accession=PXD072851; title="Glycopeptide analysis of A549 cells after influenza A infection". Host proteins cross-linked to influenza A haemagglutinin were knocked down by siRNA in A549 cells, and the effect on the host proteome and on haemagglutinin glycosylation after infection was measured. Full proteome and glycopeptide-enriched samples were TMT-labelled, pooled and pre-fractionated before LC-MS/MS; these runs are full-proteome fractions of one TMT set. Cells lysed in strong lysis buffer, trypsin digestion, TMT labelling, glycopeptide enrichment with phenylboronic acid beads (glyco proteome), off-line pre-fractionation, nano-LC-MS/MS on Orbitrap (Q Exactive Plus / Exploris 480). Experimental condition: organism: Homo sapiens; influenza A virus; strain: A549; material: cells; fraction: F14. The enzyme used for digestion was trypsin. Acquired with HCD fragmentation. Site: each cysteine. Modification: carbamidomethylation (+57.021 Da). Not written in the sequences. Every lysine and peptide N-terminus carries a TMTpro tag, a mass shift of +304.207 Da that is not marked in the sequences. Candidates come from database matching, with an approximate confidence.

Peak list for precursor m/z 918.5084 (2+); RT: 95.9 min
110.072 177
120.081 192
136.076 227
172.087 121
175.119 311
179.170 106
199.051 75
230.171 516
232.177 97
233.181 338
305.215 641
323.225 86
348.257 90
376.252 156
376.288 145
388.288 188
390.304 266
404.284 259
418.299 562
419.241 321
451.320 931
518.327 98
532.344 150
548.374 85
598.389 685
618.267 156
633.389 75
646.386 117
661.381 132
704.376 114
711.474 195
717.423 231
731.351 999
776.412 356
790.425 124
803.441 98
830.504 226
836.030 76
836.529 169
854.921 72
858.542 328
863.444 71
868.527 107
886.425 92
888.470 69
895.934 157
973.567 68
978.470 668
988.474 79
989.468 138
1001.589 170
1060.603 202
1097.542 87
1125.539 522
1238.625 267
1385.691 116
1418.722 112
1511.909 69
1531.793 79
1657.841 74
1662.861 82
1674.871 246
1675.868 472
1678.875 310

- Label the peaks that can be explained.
  imm F 120.081
tag ion 305.215
a1+ 390.304
b1+ 418.299
y1+ 451.320
b2+ 532.344
y2+ 598.389
a3+ 633.389
b3+ 661.381
y3+ 711.474
b4+ 776.412
y4+ 858.542
b5+ 863.444
y5+ 973.567
b6+ 978.470
y6+ 1060.603
a7+ 1097.542
b7+ 1125.539
b8+ 1238.625
b9+ 1385.691
y9+ 1418.722

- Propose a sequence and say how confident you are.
  LNEDSDFIFK
Certainty: 0.99

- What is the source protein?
  Isoform MEFA of Myocyte-specific enhancer factor 2A (MEF2A, Q02078-2, Homo sapiens), residues 118 to 127.